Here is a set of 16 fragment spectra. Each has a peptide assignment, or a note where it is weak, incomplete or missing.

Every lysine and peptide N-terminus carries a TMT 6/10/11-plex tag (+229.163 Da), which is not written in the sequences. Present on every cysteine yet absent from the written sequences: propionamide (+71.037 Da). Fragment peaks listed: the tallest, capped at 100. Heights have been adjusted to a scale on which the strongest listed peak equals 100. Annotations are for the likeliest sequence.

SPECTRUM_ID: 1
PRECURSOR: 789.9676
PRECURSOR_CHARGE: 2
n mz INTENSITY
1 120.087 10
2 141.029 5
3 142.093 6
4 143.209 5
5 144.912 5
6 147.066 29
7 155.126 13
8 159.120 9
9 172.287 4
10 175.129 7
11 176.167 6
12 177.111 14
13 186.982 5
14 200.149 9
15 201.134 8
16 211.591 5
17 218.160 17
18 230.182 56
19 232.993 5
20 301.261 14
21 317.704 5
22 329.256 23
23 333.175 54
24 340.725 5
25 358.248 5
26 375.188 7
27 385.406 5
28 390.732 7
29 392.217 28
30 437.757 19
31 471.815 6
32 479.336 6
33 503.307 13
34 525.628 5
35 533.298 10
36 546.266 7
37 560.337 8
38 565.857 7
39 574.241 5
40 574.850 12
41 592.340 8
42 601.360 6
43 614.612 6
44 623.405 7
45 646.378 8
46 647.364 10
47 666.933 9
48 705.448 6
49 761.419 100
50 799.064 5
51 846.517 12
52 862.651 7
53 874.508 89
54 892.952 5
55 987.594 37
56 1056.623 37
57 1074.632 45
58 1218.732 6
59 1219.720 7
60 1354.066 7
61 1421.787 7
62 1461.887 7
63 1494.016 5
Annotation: no ion series assigned
Peptide candidates: no peptide assigned

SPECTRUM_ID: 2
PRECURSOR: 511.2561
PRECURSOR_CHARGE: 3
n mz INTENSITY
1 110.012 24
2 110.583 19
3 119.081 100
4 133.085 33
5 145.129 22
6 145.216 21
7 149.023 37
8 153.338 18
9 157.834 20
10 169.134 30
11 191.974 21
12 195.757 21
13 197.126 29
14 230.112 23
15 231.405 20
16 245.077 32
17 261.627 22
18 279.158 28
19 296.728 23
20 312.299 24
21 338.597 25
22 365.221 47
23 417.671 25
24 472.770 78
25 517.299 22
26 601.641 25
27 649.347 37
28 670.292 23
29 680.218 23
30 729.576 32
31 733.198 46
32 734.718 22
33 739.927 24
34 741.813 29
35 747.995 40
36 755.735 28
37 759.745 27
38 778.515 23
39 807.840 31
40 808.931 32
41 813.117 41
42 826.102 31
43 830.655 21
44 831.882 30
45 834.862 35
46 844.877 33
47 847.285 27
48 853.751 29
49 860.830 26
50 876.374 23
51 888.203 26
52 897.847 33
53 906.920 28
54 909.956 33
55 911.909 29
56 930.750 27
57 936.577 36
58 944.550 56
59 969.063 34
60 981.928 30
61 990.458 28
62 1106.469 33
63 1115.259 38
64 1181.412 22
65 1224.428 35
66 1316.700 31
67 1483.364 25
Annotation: no ion series assigned
Peptide candidates: unassigned

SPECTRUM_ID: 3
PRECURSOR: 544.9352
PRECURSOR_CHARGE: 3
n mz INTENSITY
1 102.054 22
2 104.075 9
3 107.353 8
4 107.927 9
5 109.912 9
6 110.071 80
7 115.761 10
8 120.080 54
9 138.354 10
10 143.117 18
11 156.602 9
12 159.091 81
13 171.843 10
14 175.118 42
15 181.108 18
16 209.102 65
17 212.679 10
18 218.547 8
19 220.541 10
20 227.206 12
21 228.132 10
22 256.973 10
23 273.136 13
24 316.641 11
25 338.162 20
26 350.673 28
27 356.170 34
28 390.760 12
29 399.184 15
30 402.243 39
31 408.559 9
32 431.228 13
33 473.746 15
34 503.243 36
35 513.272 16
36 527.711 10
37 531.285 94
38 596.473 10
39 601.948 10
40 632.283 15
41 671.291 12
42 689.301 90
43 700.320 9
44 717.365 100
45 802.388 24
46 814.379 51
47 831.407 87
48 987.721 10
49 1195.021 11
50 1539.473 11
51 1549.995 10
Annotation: no ion series assigned
Peptide candidates: unknown

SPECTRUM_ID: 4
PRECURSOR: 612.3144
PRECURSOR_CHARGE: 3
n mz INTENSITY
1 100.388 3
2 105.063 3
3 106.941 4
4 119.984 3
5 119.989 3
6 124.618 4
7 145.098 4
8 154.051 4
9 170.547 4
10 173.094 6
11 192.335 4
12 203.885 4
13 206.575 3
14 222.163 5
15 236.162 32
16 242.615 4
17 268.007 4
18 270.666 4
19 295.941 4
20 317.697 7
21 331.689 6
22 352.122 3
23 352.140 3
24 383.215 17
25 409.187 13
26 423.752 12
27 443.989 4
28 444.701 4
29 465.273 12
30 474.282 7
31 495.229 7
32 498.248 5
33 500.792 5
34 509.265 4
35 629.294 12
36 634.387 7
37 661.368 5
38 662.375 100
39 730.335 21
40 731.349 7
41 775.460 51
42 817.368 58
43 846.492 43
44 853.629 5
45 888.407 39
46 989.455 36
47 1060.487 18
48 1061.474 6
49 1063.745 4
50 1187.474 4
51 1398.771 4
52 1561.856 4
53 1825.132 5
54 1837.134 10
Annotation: no ion series assigned
Peptide candidates: no reliable match

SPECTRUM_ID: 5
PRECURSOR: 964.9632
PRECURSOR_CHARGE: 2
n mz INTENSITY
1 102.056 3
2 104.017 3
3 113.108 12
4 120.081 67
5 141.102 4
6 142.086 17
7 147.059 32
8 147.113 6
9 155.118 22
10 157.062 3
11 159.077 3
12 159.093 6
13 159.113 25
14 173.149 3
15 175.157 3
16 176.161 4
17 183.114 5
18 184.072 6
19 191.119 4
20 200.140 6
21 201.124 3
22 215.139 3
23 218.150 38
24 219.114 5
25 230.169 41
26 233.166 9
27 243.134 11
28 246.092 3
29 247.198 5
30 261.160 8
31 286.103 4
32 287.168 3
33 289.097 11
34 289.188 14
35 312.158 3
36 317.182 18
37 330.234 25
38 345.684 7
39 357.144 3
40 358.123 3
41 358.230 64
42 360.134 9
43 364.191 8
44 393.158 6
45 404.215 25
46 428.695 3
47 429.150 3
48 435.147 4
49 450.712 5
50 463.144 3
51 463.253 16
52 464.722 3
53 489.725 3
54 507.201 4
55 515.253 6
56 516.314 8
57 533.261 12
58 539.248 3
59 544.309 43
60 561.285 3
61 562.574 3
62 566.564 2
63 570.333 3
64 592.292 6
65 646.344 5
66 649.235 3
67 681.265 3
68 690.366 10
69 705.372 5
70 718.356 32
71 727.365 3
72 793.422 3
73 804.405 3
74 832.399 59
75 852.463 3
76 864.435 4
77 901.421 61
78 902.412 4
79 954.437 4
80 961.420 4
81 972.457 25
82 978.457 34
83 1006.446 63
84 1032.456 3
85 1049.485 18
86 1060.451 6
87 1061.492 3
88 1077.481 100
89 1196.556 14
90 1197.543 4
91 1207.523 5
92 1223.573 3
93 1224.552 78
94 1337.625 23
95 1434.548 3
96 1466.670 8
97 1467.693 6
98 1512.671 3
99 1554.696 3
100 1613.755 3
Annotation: no ion series assigned
Peptide candidates: unassigned

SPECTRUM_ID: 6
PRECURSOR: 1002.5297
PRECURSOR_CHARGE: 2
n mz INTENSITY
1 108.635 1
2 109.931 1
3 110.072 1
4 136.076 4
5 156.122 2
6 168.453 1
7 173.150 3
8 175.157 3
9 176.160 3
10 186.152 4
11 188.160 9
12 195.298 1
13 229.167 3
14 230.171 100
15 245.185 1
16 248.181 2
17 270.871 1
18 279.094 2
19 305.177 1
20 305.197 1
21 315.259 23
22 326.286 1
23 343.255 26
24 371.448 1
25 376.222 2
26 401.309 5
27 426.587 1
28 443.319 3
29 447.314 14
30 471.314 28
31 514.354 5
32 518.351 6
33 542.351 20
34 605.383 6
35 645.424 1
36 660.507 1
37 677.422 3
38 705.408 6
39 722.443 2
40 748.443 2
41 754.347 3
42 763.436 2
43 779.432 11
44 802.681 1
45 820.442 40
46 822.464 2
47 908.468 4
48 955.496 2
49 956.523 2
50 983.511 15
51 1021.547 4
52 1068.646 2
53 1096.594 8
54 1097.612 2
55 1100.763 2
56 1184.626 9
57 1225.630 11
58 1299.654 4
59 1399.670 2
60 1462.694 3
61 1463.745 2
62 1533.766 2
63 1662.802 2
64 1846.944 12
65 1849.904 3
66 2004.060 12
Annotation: 230.171 is cleaved tag, 471.314 is b3, 343.255 is b1, 315.259 is a1, 542.351 is b4, 2004.060 is prec, 1184.626 is b9, 514.354 is a4, 443.319 is a3, 1462.694 is y12, 1533.766 is y13
Peptide candidates:
- LGAAPQSCRMCGAVLR, weak

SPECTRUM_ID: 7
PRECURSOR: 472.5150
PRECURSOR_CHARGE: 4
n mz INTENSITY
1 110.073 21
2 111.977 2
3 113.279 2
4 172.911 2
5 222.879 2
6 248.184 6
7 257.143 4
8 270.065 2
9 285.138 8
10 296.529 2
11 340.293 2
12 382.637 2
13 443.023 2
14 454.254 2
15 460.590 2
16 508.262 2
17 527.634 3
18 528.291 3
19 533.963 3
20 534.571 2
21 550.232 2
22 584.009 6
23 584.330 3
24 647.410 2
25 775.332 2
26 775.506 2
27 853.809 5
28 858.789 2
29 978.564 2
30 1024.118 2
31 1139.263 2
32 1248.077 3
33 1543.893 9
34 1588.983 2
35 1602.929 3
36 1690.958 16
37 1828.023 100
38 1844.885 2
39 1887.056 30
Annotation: no ion series assigned
Peptide candidates: not identified

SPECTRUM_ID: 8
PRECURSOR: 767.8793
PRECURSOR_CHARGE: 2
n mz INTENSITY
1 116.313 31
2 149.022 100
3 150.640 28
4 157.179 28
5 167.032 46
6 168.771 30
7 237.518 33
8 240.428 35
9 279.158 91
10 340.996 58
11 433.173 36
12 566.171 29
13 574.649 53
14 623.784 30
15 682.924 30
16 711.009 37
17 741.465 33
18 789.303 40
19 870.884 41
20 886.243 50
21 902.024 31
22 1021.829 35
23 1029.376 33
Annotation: no ion series assigned
Peptide candidates: unidentified

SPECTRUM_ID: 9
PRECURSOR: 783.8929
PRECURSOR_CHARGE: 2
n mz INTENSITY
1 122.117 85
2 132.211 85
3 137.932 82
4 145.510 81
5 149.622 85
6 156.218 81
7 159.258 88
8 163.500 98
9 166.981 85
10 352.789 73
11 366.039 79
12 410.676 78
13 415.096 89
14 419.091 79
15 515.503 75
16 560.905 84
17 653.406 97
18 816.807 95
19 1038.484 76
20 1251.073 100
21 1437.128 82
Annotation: no ion series assigned
Peptide candidates: no confident match

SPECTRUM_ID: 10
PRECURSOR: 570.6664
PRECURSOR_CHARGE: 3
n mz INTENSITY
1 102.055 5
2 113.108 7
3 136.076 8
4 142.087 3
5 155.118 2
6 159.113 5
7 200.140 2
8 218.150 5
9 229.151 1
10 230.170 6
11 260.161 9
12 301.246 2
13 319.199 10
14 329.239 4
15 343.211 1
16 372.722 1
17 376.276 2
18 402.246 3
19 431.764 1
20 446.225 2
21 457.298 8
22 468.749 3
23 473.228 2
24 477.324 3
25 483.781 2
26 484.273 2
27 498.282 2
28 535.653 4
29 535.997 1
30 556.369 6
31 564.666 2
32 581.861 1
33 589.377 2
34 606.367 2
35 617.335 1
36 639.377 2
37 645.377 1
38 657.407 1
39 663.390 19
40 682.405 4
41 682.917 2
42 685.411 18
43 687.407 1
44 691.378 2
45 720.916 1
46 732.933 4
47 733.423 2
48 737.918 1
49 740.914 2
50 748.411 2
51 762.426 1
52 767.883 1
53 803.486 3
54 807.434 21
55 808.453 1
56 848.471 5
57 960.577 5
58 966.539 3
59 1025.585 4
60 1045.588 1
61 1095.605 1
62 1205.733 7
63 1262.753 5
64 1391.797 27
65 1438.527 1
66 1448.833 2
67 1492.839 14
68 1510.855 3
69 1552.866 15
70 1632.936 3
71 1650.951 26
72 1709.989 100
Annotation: 1709.989 is prec, 457.298 is b2, 556.369 is b3, 230.170 is cleaved tag, 329.239 is b1, 477.324 is y2, 564.666 is prec-H2O^3, 691.378 is y9^2, 301.246 is a1, 376.276 is y1, 617.335 is b8^2
Peptide candidates:
- VQVQRFDMTK, very weak

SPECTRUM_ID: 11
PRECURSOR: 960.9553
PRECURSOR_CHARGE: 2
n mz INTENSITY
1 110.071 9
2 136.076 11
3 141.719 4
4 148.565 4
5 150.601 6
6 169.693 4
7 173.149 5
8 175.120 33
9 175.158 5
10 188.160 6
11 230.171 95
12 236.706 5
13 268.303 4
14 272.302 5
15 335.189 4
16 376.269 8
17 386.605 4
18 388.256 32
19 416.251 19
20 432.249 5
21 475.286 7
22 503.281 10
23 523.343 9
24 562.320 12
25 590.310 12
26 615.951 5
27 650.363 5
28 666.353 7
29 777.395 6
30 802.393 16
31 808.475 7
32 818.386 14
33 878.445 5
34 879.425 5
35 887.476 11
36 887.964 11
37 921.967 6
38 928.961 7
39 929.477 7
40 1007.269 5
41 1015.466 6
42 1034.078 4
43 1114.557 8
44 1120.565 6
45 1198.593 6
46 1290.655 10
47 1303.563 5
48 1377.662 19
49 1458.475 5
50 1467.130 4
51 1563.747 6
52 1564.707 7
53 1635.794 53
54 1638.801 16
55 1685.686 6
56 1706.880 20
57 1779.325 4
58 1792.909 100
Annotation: 230.171 is cleaved tag, 175.120 is y1, 388.256 is a1, 416.251 is b1, 802.393 is b5-CH4SO, 562.320 is a3, 590.310 is b3, 136.076 is imm(Y), 503.281 is b2, 666.353 is y6, 475.286 is a2, 1120.565 is y10-CH4SO, 777.395 is y7-H2O, 432.249 is y4
Peptide candidates:
- WSSM[+15.9949]EIM[+15.9949]EAYSVAR, moderate

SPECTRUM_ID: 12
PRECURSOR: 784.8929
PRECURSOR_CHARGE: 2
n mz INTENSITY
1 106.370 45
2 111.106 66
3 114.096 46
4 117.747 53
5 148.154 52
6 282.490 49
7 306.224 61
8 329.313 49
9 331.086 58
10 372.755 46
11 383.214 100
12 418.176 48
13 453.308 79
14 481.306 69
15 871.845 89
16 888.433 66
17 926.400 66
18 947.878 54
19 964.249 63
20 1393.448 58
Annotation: no ion series assigned
Peptide candidates: no confident match

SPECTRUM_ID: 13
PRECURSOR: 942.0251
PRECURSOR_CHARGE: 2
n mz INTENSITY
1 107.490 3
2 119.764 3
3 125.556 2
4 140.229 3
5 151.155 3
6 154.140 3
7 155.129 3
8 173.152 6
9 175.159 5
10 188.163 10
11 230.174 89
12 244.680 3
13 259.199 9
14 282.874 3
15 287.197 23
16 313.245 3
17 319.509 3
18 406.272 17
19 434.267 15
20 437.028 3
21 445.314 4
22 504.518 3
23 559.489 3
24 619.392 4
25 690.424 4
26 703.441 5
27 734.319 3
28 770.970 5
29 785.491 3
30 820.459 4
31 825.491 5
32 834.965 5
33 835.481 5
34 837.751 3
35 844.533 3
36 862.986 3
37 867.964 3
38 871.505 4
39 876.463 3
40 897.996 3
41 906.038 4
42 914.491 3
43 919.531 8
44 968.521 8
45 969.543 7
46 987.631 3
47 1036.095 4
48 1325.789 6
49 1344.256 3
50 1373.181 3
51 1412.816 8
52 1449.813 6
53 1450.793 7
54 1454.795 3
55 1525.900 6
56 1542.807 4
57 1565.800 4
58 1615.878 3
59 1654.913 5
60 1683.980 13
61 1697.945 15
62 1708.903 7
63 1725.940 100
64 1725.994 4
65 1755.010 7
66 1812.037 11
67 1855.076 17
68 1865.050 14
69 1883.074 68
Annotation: no ion series assigned
Peptide candidates: no reliable match

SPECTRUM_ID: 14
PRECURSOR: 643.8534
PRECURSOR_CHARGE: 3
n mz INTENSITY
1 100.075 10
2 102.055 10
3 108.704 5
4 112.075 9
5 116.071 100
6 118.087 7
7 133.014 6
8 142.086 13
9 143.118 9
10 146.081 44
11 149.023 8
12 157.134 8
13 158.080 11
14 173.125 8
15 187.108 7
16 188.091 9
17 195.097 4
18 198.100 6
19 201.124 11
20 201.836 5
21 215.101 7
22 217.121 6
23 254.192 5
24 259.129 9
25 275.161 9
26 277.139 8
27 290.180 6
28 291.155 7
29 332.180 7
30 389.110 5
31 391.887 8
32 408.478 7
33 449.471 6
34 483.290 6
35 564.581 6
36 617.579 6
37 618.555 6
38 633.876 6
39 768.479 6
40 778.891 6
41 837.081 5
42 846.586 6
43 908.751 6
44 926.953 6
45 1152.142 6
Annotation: no ion series assigned
Peptide candidates: unidentified

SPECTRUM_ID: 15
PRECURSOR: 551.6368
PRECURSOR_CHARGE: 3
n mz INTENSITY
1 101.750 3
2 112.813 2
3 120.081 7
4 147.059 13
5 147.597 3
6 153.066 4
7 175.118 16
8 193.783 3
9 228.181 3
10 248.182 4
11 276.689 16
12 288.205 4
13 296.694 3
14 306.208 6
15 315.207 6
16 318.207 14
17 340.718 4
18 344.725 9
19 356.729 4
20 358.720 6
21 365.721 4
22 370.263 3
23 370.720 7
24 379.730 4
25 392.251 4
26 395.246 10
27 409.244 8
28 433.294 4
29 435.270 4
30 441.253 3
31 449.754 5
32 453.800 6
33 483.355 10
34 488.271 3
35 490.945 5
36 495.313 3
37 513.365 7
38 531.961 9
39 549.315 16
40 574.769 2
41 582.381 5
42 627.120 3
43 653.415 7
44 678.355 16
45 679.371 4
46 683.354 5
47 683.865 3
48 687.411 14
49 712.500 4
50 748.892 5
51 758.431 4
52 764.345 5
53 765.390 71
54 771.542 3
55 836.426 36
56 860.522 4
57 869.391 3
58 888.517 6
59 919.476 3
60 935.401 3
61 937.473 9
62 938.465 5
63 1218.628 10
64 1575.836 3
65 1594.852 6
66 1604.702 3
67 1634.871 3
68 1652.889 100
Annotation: no ion series assigned
Peptide candidates: not identified

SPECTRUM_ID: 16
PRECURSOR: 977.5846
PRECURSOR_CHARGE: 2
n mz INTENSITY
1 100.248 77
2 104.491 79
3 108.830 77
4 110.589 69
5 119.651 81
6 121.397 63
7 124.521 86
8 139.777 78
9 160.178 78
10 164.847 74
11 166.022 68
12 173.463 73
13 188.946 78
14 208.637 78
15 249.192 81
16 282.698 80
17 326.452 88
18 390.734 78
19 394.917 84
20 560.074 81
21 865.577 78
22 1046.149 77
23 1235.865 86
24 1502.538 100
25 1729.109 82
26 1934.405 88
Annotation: no ion series assigned
Peptide candidates: no confident match

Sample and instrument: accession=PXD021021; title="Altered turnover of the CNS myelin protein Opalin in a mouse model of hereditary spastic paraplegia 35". The sample is from Mus musculus. Digestion: trypsin. The peptides were measured on LTQ Orbitrap Velos. Fragments with a clear isotope pattern were recalculated as singly charged ions.